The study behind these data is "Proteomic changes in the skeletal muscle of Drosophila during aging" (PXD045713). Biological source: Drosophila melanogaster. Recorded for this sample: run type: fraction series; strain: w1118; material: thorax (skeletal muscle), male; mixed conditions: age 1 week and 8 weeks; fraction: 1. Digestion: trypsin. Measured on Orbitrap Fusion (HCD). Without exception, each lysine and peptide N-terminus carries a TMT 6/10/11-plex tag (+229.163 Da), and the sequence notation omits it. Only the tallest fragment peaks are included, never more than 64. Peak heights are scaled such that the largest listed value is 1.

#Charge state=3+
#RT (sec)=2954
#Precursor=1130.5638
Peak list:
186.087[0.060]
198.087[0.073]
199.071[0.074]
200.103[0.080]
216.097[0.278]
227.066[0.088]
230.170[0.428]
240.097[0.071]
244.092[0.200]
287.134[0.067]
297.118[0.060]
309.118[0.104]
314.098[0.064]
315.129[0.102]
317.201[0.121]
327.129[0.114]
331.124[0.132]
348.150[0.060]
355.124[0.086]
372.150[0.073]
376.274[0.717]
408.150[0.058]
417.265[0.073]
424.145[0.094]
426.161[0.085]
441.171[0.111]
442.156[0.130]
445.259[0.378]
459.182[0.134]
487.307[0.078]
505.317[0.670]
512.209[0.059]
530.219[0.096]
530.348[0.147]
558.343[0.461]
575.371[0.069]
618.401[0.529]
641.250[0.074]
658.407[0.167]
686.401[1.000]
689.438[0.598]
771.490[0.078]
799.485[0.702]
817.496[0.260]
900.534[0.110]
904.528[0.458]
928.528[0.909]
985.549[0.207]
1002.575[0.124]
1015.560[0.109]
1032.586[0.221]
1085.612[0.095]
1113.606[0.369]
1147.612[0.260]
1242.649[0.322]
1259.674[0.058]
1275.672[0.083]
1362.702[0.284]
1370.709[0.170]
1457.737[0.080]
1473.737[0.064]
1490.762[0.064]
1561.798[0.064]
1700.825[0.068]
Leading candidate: SQLQLEGQEQSQDQAQSQDQSQALEK
Confidence: 0.99
Modified residues: only the fixed ones | Elemental formula: C133[13C]8H231N39[15N]2O55 | Calculated monoisotopic mass: 3388.6748 Da | Error: -1.6 ppm | Explained intensity: 88% | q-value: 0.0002 | Protein: GH11711p (CG17093, Q9VKT1) | Protein's organism: Drosophila melanogaster | Precursor neutral mass: 3388.670 Da | Residues whose order the peaks leave open: Q12-D13
Assigned peaks: 186.087 internal GQ, 198.087 internal QS-18, 200.103 internal QA, 216.097 internal QS, 230.170 intact tag, 244.092 internal QD, 287.134 internal AQS, 297.118 internal EGQ-18, 315.129 internal EGQ, 317.201 b1, 331.124 internal SQD, 372.150 internal QDQ, 376.274 y1, 417.265 a2, 445.259 b2, 459.182 internal QSQD, 487.307 y2-18, 505.317 y2, 530.348 a3, 558.343 b3, 618.401 y3, 658.407 a4, 686.401 b4, 689.438 y4, 771.490 a5, 799.485 b5, 817.496 y5, 900.534 a6, 904.528 y6, 928.528 b6, 985.549 b7, 1015.560 y7-17, 1032.586 y7, 1085.612 a8, 1113.606 b8, 1147.612 y8, 1242.649 b9, 1275.672 y9, 1362.702 y10, 1370.709 b10, 1457.737 b11, 1473.737 y11-17, 1490.762 y11, 1561.798 y12, 1700.825 b13